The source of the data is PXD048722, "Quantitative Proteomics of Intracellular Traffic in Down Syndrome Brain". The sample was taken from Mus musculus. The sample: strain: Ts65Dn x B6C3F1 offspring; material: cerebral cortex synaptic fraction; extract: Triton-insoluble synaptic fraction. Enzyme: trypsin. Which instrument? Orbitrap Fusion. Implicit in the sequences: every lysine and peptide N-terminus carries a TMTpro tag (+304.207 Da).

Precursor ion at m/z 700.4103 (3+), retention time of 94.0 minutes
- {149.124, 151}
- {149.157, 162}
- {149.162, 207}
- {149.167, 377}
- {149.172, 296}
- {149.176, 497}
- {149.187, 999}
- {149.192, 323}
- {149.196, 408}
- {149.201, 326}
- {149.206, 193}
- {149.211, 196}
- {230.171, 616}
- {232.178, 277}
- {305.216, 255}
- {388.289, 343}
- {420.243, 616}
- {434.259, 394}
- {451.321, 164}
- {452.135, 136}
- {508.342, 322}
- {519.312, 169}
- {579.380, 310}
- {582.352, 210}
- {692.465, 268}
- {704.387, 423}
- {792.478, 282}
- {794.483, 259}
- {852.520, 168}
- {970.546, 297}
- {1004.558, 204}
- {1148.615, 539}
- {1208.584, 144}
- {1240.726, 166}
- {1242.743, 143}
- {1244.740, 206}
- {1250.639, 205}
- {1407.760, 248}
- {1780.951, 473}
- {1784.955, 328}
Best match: DVKPDEDLAGK, 0.99
Modified residues: only the fixed ones | Elemental formula: C74[13C]21H158N16[15N]6O29 | Theoretical neutral mass: 2098.2092 Da | Mass error: -0.0 ppm | Matched intensity: 29% | Cleavages seen: 8 of 10 | From protein: SRC kinase signaling inhibitor 1 (Srcin1, Q9QWI6) | Location: 441-451 | Taxon: Mus musculus | Order not fixed by the main ion series: P4-D5, E6-D7
Assigned peaks:
| m/z | ion |
|---|---|
| 305.22 | cleaved tag |
| 420.24 | b1 |
| 451.32 | y1 |
| 508.34 | y2 |
| 519.31 | b2 |
| 579.38 | y3 |
| 582.35 | b5++ |
| 692.47 | y4 |
| 704.39 | b7++ |
| 1148.62 | y8 |
| 1407.76 | b7 |